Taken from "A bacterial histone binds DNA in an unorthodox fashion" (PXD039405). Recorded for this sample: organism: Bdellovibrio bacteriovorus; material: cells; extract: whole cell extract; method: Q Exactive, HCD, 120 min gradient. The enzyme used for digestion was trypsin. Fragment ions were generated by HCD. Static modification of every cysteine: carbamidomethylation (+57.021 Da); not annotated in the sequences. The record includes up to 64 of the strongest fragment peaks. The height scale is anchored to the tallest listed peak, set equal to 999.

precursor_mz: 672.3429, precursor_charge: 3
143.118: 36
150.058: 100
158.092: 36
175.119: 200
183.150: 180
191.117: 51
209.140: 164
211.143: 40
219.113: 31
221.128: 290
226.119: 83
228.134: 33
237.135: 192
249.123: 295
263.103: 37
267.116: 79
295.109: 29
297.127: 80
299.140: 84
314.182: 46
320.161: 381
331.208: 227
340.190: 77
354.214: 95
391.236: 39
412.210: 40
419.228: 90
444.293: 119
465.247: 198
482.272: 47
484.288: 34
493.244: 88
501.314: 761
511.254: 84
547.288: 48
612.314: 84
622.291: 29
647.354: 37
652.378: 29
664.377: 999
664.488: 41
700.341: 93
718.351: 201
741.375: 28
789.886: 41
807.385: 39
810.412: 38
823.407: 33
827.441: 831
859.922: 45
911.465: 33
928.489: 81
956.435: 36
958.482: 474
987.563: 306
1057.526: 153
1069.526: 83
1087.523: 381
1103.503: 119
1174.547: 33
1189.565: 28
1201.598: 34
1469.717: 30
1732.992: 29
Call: TFAVQGGGPIEMYYGLGVR (0.99)
Mods: none
Molecular formula: C92H139N23O26S
Calculated mass: 2013.9982 Da
Precursor error: +4.3 ppm
Bond coverage: 13 of 18
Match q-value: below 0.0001
Observed mass: 2014.007 Da
Order taken from the database: T1-F2, P9-I10, G17-V18
Identified fragments: 175.12 = y1, 331.21 = y3, 444.29 = y4, 501.31 = y5, 664.38 = y6, 827.44 = y7, 958.48 = y8, 1087.52 = y9, 249.12 = b2, 320.16 = b3, 419.23 = b4, 547.29 = b5, 718.35 = b8, 928.49 = b10, 1057.53 = b11, 158.09 = y1-NH3, 314.18 = y3-NH3, 484.29 = y5-NH3, 647.35 = y6-NH3, 810.41 = y7-NH3, 789.89 = y15-H2O++, 700.34 = b8-H2O, 911.47 = b10-NH3, 221.13 = a2, 391.24 = a4, 183.15 = internal PI-CO, 191.12 = internal FA-CO, 211.14 = internal PI, 219.11 = internal FA, 228.13 = internal VQ, 267.12 = internal MY-CO, 295.11 = internal MY, 340.19 = internal PIE